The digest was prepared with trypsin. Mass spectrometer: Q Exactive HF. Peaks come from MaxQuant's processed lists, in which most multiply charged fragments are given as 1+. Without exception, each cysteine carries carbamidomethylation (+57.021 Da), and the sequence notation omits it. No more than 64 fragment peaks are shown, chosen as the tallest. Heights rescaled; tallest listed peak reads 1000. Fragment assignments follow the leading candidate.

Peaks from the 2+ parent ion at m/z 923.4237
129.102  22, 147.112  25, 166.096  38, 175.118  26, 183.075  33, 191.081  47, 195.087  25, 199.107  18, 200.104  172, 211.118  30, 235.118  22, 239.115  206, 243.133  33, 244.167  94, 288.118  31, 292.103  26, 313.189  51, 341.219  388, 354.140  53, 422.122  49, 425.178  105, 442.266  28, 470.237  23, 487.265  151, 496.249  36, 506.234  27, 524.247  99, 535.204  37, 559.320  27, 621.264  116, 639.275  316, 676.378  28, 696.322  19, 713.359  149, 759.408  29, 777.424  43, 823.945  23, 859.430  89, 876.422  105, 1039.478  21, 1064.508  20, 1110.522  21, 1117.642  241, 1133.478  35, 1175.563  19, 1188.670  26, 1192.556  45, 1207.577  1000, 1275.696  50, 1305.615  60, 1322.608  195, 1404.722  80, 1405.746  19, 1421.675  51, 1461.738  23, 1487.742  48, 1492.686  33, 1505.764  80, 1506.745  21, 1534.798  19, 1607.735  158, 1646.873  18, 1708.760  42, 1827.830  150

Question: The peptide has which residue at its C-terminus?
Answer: That is arginine (R).

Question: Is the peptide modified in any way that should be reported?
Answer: None to report.

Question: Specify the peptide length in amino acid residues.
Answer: It contains 16 residues.

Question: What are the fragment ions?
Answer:
| m/z | ion |
|---|---|
| 175.118 | y1 |
| 487.265 | y4 |
| 713.359 | y6 |
| 876.422 | y7 |
| 1039.478 | y8 |
| 1110.522 | y9 |
| 1207.577 | y10 |
| 1322.608 | y11 |
| 1421.675 | y12 |
| 1607.735 | y14 |
| 1708.760 | y15 |
| 239.115 | b2 |
| 354.140 | b3 |
| 425.178 | b4 |
| 524.247 | b5 |
| 639.275 | b6 |
| 1133.478 | b10 |
| 470.237 | y4-NH3 |
| 696.322 | y6-NH3 |
| 506.234 | b5-H2O |
| 621.264 | b6-H2O |
| 211.118 | a2 |
| 496.249 | a5 |
| 288.118 | int. TDA |

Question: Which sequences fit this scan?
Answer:
* HTDAVDPAYYPEPQSR, secure

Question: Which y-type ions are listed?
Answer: y1, y4, y6, y7, y8, y9, y10, y11, y12, y14 and y15.

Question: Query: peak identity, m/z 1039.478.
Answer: It is y8 at m/z 1039.478: the last 8 residues (YYPEPQSR), charge 1+.

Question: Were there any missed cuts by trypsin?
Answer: No site was missed.

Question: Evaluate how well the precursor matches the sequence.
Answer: -0.1 ppm, based on a calculated m/z of 923.4237.